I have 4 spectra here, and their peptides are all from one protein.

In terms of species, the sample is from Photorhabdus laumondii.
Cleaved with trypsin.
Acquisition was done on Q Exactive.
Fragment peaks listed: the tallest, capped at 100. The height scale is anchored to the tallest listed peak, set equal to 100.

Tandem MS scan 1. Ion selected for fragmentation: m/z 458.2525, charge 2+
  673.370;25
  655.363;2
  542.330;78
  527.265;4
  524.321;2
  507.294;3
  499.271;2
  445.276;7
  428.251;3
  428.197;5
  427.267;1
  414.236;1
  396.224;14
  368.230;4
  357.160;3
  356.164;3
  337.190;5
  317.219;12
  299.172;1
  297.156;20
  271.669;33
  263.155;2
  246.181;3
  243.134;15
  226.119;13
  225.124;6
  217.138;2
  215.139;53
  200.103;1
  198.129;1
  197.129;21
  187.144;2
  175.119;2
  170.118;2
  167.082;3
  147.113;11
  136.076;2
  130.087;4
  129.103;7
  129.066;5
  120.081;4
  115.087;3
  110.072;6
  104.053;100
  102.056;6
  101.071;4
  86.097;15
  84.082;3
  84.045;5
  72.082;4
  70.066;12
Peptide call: EIMPQAVK
How sure: 0.99
Ion assignments: [(104.053, "M immonium"), (542.330, "y5"), (215.139, "a2"), (271.669, "y5 2+"), (673.370, "y6"), (297.156, "int PQA"), (243.134, "b2"), (86.097, "L/I immonium"), (396.224, "int PQAV"), (226.119, "int PQ"), (317.219, "y3"), (70.066, "P immonium"), (147.113, "y1"), (445.276, "y4"), (129.103, "y1-H2O"), (102.056, "a1"), (225.124, "b2-H2O"), (428.197, "int MPQA"), (337.190, "y6 2+"), (84.045, "E-H2O immonium"), (72.082, "V immonium"), (130.087, "y1-NH3"), (101.071, "Q immonium"), (356.164, "b3-H2O"), (84.082, "K-NH3 immonium"), (246.181, "y2"), (428.251, "y4-NH3"), (357.160, "int MPQ"), (263.155, "y5-NH3 2+"), (427.267, "y4-H2O"), (299.172, "int QAV"), (200.103, "int QA")]

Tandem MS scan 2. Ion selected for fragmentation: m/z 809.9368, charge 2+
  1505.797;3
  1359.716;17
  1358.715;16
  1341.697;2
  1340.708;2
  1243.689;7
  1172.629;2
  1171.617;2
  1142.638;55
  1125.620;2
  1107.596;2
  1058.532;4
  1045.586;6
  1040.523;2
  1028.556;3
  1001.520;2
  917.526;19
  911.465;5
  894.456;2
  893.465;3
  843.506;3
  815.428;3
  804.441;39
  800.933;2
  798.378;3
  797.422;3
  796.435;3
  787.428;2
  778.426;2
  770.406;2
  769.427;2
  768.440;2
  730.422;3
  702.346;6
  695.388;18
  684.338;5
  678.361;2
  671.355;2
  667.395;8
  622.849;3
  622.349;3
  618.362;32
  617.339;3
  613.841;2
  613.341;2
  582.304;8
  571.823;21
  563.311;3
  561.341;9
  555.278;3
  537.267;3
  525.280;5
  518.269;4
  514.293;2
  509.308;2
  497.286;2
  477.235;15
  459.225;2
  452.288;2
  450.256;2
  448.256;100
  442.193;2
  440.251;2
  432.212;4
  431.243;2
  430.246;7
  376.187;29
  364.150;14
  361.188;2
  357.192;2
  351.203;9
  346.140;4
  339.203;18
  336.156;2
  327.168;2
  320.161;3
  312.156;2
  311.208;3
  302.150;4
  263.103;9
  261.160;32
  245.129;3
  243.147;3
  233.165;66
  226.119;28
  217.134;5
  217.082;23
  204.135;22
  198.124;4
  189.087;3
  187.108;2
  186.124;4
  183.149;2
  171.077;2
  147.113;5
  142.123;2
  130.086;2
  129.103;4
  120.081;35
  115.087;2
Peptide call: IFDTPQIWGLPFGK
How sure: 0.99
Ion assignments: [(448.256, "y4"), (233.165, "a2"), (1142.638, "y10"), (804.441, "y7"), (120.081, "F immonium"), (261.160, "b2"), (618.362, "y6"), (376.187, "b3"), (226.119, "int PQ"), (217.082, "int DT"), (204.135, "y2"), (571.823, "y10 2+"), (917.526, "y8"), (339.203, "int PQI"), (695.388, "int PQIWGL"), (1359.716, "y12 isotope"), (1358.715, "y12"), (477.235, "b4"), (364.150, "int FDT"), (263.103, "int FD"), (351.203, "y3"), (561.341, "y5"), (582.304, "int PQIWG"), (1243.689, "y11"), (430.246, "y4-H2O"), (1045.586, "y9"), (702.346, "b6"), (147.113, "y1"), (525.280, "int PQIW"), (217.134, "int PF-CO"), (684.338, "b6-H2O"), (129.103, "y1-H2O"), (346.140, "int FDT-H2O"), (1058.532, "b9"), (186.124, "y2-H2O"), (198.124, "int PQ-CO"), (302.150, "int PFG"), (189.087, "int DT-CO"), (563.311, "y10-NH3 2+"), (797.422, "b7-H2O"), (243.147, "b2-H2O"), (1028.556, "y9-NH3"), (245.129, "int PF"), (622.849, "y11 2+ isotope"), (815.428, "b7"), (622.349, "y11 2+"), (440.251, "int TPQI"), (442.193, "int DTPQ"), (357.192, "int IWG"), (459.225, "b4-H2O"), (613.841, "y11-H2O 2+ isotope"), (327.168, "int TPQ"), (1341.697, "y12-NH3"), (1172.629, "b10 isotope"), (613.341, "y11-H2O 2+"), (431.243, "y4-H2O isotope"), (1040.523, "b9-H2O"), (187.108, "y2-NH3"), (130.086, "y1-NH3"), (787.428, "a7"), (1001.520, "b8"), (1340.708, "y12-H2O"), (1171.617, "b10"), (800.933, "p-H2O 2+"), (1125.620, "y10-NH3")]

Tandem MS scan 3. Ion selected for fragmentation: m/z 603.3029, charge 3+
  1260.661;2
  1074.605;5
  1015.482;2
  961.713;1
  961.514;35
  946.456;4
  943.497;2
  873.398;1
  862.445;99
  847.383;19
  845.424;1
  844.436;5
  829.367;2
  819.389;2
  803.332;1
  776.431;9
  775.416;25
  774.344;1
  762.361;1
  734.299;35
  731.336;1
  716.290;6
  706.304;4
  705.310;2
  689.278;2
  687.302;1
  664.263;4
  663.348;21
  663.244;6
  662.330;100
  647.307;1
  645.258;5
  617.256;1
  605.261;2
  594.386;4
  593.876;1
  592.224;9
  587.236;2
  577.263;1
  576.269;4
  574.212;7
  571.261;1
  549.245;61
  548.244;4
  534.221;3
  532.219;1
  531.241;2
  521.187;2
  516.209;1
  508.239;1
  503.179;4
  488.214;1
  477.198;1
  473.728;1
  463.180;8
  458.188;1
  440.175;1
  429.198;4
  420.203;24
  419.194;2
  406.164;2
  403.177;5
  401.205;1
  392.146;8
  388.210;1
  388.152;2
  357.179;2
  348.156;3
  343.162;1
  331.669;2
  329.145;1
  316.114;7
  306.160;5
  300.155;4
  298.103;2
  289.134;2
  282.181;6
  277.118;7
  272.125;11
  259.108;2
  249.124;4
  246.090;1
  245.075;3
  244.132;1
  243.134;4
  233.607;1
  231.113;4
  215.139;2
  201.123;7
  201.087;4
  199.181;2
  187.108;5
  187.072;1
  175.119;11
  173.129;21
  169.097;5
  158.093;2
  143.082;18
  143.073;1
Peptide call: AAEFEDAIVSILENMR
How sure: 0.99
Ion assignments: [(662.330, "y5"), (862.445, "y7"), (549.245, "y4"), (734.299, "b7"), (961.514, "y8"), (775.416, "y6"), (420.203, "y3"), (173.129, "int SI-CO"), (847.383, "b8"), (143.082, "b2"), (272.125, "b3"), (175.119, "y1"), (776.431, "y6 isotope"), (392.146, "int FED"), (463.180, "int FEDA"), (277.118, "int EF"), (316.114, "int EDA"), (201.123, "int SI"), (716.290, "b7-H2O"), (187.108, "int VS"), (645.258, "b6-H2O"), (844.436, "y7-H2O"), (1074.605, "y9"), (403.177, "y3-NH3"), (306.160, "y2"), (169.097, "int VS-H2O"), (243.134, "int LE"), (706.304, "a7"), (249.124, "int EF-CO"), (429.198, "int EDAI"), (946.456, "b9"), (300.155, "int DAI"), (201.087, "int AE"), (348.156, "int AEF"), (245.075, "int ED"), (819.389, "a8"), (1260.661, "y11"), (419.194, "b4"), (1015.482, "b10-H2O"), (215.139, "int LE-CO"), (531.241, "y4-H2O"), (388.152, "int EFE-H2O"), (357.179, "int LEN"), (943.497, "y8-H2O"), (158.093, "y1-NH3"), (406.164, "int EFE"), (331.669, "y5 2+"), (259.108, "int EF-H2O"), (829.367, "b8-H2O"), (521.187, "int EFED"), (298.103, "int EDA-H2O"), (289.134, "y2-NH3"), (477.198, "int AEFE"), (532.219, "y4-NH3"), (845.424, "y7-NH3"), (246.090, "int NM"), (187.072, "int DA"), (488.214, "int LENM"), (388.210, "y6 2+"), (244.132, "a3")]

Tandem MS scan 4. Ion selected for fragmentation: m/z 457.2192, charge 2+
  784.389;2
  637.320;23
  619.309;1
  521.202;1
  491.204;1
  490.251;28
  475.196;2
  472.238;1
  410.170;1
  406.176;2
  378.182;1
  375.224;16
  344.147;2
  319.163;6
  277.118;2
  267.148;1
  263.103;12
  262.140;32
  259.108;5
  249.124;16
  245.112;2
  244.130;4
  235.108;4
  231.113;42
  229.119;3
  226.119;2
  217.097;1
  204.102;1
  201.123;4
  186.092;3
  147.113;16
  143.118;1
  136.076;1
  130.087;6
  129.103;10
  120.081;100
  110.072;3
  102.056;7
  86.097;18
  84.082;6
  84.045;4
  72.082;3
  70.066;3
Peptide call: EFFDIDK
How sure: 0.99
Ion assignments: [(120.081, "F immonium"), (262.140, "y2"), (490.251, "y4"), (637.320, "y5"), (86.097, "L/I immonium"), (249.124, "a2"), (375.224, "y3"), (147.113, "y1"), (263.103, "int FD"), (129.103, "y1-H2O"), (102.056, "a1"), (130.087, "y1-NH3"), (84.082, "K-NH3 immonium"), (319.163, "y5 2+"), (259.108, "b2-H2O"), (84.045, "E-H2O immonium"), (235.108, "int FD-CO"), (201.123, "int DI-CO"), (244.130, "y2-H2O"), (229.119, "int DI"), (406.176, "b3-H2O"), (784.389, "y6"), (277.118, "b2"), (245.112, "y2-NH3"), (344.147, "int DID"), (619.309, "y5-H2O"), (521.202, "b4-H2O"), (410.170, "int FFD"), (472.238, "y4-H2O")]

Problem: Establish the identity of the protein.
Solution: Phospholipase (GPY51_04505, A0A6L9JGH1).

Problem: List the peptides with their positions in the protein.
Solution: IFDTPQIWGLPFGK (26-39), EIMPQAVK (40-47), AAEFEDAIVSILENMR (49-64), EFFDIDK (251-257).

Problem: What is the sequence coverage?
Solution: 8% of the sequence (45 out of 573 residues).